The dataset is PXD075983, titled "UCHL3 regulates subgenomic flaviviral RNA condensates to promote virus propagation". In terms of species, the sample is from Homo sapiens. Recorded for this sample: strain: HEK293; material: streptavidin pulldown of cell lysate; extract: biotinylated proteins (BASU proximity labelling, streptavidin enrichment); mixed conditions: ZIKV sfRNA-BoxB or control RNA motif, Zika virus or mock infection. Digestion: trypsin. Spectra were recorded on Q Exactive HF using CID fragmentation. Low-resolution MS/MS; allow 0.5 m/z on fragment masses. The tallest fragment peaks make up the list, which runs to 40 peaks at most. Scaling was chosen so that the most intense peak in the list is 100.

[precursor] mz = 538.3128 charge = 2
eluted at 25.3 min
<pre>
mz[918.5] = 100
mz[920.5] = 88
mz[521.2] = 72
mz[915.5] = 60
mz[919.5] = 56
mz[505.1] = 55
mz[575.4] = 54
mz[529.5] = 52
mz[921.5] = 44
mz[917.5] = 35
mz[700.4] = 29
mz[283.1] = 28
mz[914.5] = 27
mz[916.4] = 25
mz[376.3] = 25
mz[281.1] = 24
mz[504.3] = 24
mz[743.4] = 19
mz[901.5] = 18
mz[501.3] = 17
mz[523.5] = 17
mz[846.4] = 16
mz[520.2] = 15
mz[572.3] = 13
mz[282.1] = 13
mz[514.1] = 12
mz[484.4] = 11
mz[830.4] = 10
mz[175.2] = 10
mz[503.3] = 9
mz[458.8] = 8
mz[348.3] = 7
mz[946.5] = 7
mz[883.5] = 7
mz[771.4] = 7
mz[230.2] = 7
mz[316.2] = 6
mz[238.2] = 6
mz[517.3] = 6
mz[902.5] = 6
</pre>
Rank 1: (tmtpro)-AQAPASAR
Assignment confidence: 99%
Elemental formula: C39[13C]7H79N13[15N]2O14; Theoretical neutral mass: 1074.6106 Da; Protein: Uncharacterized protein C15orf39 (C15orf39, Q6ZRI6); Location: 732-739; Neutral mass: 1074.611 Da
Peak annotations:
b3	575.4
parent-H2O++	529.5
y7	700.4
b1	376.3
b2	504.3
b5	743.4
b7	901.5
y5	501.3
y6	572.3
b6	830.4
y1	175.2
a1	348.3
b7-H2O	883.5
y3-NH3	316.2
b7 13C	902.5